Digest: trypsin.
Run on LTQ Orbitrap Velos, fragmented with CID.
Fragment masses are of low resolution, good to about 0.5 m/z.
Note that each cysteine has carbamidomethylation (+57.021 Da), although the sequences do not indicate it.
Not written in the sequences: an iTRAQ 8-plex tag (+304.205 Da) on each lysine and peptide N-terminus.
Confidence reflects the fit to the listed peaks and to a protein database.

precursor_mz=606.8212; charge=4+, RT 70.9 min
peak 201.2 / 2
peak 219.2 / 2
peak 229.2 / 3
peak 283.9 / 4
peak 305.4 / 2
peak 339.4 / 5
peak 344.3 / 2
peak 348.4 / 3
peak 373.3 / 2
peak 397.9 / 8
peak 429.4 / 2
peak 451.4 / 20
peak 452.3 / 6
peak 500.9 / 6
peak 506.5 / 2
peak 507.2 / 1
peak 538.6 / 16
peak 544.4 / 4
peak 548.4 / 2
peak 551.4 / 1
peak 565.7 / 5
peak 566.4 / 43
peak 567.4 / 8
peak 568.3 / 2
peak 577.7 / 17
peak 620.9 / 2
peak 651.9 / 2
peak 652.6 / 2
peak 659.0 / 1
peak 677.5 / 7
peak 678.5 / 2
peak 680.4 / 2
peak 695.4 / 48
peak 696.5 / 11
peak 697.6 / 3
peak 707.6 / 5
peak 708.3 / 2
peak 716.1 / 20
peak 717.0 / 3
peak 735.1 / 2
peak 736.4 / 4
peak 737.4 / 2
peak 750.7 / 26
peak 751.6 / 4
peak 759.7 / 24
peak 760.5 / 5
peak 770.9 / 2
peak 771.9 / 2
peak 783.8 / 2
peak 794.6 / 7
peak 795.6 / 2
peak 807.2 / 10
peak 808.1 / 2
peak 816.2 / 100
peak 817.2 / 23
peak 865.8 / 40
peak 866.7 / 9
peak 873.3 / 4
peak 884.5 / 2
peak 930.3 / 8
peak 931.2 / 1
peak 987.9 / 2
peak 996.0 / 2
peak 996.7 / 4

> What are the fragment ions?
451.4 [y1], 566.4 [y2], 283.9 [y2++], 695.4 [y3], 348.4 [y3++], 794.6 [y4], 397.9 [y4++], 452.3 [b1], 551.4 [b2], 884.5 [b5], 716.1 [b10++], 759.7 [b11++], 816.2 [b12++], 865.8 [b13++], 930.3 [b14++], 677.5 [y3-H2O], 750.7 [b11-H2O++], 807.2 [b12-H2O++], 567.4 [y2 13C], 678.5 [y3-H2O 13C], 696.5 [y3 13C], 795.6 [y4 13C]

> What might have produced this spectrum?
M(ox)VEGFFDRGASIVEDK, very high, 99%

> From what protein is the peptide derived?
Glutamate dehydrogenase 1, mitochondrial (Glud1, P10860, Rattus norvegicus), residues 69 to 84.